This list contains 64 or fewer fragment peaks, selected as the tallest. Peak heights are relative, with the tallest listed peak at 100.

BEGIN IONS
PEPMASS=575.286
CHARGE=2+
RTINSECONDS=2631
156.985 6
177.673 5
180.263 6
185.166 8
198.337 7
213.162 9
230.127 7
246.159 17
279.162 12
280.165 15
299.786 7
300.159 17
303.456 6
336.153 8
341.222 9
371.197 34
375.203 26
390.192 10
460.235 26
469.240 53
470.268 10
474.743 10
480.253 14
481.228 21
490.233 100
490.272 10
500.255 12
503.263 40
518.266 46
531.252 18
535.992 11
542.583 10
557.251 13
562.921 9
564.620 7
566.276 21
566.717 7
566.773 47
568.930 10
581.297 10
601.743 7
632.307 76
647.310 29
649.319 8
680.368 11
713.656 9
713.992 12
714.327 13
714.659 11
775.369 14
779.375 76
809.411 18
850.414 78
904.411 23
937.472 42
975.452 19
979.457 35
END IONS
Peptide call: GIEAFEQEAR
ID confidence: confident
Theoretical neutral mass: 1148.5462 Da
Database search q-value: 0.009
Source protein: Metabotropic glutamate receptor 3 (GRM3, Q14832)
Organism: Homo sapiens
Measured neutral mass: 1148.557 Da
Matched peaks: 246.159 -> y2 +AR, 375.203 -> y3 +E, 503.263 -> y4 +Q, 632.307 -> y5 +E, 779.375 -> y6 +F, 390.192 -> y6(2+), 850.414 -> y7 +A, 979.457 -> y8 +E, 490.233 -> y8(2+), 300.159 -> b3 +GIE, 371.197 -> b4 +A, 518.266 -> b5 +F, 647.310 -> b6 +E, 775.369 -> b7 +Q, 904.411 -> b8 +E, 975.452 -> b9 +A, 481.228 -> y8-18(2+), 500.255 -> b5-18, 490.272 -> a5, 566.276 -> precursor-18(2+), 566.773 -> precursor-17(2+)

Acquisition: Source species: Homo sapiens. Sample conditions: strain: HEK293F; material: purified mGlu3-beta-arrestin1-scFv30 protein complex; genotype: co-expression of FLAG-mGlu3, beta-arrestin1-scFv30 and GRK2; medium: SMM293-TII expression medium; time: 48 h post-transfection; extract: Fe-NTA phosphopeptide enrichment of tryptic digest. Proteins were digested with trypsin. Instrument: Orbitrap Fusion (fragmentation by CID).